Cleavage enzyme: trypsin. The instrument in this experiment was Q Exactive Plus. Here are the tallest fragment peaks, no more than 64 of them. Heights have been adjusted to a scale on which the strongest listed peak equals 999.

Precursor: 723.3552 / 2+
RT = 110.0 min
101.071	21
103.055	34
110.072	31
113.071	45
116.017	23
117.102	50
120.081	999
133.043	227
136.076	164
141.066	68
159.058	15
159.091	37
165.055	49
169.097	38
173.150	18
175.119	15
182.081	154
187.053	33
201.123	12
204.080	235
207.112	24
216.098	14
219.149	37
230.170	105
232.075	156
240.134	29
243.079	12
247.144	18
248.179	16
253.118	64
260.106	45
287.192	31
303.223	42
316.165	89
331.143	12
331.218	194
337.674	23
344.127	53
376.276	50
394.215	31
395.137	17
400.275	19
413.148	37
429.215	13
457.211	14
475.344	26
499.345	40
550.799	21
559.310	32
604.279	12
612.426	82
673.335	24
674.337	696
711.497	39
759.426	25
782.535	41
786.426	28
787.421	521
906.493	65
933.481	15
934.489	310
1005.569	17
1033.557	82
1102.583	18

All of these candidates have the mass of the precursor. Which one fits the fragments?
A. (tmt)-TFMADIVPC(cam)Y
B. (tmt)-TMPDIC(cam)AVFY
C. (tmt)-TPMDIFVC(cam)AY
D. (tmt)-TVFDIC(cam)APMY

The answer is C, (tmt)-TPMDIFVC(cam)AY.

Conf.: confident
Fragment ions: imm F (120.081), b4 (674.337), b5 (787.421), b6 (934.489), internal C(cam)A-CO (204.080), imm C(cam) (133.043), b1 (331.218), imm Y (136.076), internal C(cam)A (232.075), y1 (182.081), whole tag (230.170), b7 (1033.557), a6 (906.493), y2 (253.118), internal PMD (344.127), internal VC(cam) (260.106), a1 (303.223), y3 (413.148), internal FV-CO (219.149), b3 (559.310), a5 (759.426), a2 (400.275), internal FV (247.144), y3-H2O (395.137), a7 (1005.569), internal PMDI (457.211), internal PMDIF (604.279), internal VC(cam)A (331.143)